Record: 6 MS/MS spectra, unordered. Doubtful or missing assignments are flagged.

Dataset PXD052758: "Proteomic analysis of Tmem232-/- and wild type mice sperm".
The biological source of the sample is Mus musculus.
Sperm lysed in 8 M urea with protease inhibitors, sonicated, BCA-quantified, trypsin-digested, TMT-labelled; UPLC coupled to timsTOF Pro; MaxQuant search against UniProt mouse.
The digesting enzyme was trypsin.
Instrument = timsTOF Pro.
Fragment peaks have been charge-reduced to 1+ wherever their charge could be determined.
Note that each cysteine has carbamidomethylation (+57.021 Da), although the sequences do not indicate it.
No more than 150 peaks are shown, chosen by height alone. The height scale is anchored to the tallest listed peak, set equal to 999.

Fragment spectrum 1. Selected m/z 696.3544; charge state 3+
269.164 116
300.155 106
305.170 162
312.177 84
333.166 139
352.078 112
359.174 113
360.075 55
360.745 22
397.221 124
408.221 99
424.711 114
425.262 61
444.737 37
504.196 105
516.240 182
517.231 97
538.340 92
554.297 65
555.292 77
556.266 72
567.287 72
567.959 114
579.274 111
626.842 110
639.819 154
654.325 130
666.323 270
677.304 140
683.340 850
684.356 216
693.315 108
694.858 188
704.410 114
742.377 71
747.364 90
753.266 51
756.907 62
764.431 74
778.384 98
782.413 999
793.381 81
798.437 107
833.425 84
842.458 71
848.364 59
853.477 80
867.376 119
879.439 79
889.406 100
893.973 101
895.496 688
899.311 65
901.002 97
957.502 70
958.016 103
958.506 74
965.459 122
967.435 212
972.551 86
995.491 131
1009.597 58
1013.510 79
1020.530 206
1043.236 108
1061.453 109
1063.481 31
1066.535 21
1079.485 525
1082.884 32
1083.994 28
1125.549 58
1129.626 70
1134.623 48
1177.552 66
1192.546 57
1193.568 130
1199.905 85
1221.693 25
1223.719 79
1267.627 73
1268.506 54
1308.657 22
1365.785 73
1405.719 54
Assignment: no reliable match

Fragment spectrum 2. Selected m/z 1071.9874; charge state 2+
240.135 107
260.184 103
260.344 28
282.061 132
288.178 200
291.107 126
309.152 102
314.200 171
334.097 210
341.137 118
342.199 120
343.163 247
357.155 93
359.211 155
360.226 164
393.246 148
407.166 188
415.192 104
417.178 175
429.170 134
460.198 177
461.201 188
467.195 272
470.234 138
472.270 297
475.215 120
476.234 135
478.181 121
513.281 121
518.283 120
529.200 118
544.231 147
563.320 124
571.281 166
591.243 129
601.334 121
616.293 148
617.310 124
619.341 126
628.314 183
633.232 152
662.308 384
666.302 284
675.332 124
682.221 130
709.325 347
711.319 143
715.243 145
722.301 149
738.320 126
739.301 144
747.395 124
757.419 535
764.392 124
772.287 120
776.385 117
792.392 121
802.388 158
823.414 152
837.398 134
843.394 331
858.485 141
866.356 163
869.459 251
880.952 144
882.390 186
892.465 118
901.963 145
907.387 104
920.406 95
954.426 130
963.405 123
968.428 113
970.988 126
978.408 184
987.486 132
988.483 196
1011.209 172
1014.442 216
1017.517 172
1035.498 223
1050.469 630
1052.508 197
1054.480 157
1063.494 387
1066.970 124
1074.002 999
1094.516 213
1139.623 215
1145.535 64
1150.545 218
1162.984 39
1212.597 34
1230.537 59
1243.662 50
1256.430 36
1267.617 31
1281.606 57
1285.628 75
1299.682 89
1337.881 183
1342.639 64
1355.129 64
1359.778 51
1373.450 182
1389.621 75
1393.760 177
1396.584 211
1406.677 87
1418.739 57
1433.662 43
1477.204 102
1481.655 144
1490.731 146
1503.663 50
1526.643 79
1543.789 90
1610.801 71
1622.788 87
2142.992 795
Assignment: unassigned

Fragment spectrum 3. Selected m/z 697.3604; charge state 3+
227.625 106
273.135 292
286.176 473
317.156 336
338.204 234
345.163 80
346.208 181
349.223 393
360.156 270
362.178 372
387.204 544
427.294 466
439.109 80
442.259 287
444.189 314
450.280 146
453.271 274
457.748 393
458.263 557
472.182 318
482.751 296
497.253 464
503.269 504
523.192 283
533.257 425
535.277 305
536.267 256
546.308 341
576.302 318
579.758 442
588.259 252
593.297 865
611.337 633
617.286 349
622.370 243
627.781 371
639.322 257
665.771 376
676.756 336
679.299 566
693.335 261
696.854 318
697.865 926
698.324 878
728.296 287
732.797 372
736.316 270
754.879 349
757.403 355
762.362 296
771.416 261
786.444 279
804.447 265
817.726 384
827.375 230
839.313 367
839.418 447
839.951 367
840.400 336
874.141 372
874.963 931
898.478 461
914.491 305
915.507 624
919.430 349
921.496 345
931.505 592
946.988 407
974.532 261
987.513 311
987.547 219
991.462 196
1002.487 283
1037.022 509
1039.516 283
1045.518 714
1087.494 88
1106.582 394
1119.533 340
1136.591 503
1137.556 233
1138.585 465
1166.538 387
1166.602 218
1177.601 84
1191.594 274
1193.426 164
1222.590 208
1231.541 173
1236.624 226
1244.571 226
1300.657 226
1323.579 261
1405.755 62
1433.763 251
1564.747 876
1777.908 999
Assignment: no confident match

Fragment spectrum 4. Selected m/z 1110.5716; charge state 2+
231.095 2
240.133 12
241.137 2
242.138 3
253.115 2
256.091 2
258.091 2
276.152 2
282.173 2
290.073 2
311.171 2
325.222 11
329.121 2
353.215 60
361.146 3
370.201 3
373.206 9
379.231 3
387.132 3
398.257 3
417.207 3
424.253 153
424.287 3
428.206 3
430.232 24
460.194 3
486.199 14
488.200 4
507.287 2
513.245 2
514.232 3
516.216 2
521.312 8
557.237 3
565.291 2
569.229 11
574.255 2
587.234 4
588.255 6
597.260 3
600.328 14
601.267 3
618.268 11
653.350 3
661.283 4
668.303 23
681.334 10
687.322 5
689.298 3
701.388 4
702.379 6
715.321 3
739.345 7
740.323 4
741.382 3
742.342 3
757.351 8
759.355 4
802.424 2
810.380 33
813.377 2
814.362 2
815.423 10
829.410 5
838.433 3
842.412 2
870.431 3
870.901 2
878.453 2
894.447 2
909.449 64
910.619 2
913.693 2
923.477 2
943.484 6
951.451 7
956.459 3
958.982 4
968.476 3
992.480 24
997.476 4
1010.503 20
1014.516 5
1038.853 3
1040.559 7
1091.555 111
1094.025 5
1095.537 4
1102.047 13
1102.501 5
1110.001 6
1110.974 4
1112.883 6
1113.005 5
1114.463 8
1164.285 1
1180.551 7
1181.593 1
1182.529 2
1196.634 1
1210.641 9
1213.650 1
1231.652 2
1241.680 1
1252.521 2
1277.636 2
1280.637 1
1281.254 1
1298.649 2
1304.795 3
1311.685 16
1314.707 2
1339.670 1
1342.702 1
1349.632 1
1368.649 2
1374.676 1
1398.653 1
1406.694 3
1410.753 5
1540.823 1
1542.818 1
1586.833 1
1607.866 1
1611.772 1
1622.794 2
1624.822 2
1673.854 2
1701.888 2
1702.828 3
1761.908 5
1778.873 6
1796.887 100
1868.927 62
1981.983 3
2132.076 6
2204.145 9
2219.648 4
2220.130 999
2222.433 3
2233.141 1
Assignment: not identified

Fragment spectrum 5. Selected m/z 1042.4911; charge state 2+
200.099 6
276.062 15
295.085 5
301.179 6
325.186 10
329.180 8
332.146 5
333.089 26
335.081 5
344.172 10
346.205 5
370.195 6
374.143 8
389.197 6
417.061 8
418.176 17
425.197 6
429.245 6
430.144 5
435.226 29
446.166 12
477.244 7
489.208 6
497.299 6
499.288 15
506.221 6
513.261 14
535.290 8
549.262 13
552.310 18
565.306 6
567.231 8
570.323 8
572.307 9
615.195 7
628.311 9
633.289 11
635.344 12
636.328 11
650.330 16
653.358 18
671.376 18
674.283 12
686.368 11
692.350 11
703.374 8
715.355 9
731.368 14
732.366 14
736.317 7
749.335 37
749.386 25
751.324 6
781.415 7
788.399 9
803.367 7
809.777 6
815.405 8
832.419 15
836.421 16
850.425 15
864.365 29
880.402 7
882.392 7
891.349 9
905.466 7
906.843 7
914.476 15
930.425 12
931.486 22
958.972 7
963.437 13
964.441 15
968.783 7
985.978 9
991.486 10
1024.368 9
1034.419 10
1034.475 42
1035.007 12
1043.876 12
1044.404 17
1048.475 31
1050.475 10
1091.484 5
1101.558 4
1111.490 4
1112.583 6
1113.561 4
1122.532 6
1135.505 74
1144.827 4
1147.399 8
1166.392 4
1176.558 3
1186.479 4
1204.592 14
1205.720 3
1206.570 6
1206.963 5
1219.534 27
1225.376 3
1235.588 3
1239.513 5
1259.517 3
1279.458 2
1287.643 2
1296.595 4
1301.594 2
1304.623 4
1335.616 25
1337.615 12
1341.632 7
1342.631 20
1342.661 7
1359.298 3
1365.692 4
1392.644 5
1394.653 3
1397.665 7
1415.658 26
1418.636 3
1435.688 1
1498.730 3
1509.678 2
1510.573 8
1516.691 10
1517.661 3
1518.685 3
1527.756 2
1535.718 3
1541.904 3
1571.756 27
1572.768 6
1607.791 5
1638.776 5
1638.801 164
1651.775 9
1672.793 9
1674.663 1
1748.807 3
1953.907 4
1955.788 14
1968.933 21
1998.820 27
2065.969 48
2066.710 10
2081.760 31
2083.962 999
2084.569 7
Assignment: DCGIPLSHLQVDGGMTNNR
How sure: very likely, 90%
Precursor error: +4.9 ppm | Bonds covered: 11 of 18
Peak annotations: 2083.962 prec, 1638.801 y15, 749.335 y7, 864.365 y8, 333.089 b3, 1335.616 b12, 1968.933 y18, 418.176 a4, 276.062 b2, 964.441 y9 isotope, 1204.592 y11, 963.437 y9, 446.166 b4, 880.402 b8, 1341.632 y12, 1091.484 y10, 1392.644 b13

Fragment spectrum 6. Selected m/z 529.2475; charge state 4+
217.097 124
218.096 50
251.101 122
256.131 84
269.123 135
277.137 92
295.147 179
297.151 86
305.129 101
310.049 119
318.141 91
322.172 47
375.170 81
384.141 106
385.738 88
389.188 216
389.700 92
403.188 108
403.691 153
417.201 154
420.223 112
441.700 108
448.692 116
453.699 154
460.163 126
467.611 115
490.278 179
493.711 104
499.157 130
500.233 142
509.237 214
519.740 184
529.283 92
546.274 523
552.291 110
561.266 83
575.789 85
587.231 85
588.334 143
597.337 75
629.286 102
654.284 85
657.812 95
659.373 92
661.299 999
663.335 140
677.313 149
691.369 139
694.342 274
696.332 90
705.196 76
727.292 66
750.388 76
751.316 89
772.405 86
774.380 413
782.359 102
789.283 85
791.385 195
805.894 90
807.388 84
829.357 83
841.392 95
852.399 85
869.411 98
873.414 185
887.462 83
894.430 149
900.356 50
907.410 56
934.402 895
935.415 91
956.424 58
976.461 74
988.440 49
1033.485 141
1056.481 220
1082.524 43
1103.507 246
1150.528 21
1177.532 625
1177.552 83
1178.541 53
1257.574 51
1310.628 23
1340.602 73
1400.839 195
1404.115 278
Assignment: DRNPHGQEVSGYIDYAHR
How sure: very likely, 90%
Precursor error: -5.5 ppm | Bonds covered: 8 of 17
Peak annotations: 661.299 y5, 934.402 b8, 1177.532 b11, 546.274 y4, 774.380 y6, 1103.507 b10-NH3, 295.147 y2-NH3, 677.313 b6, 1033.485 b9, 269.123 b7+++, 403.188 b7++, 807.388 y14-H2O++, 976.461 y8-H2O, 1340.602 b12, 1178.541 b11 isotope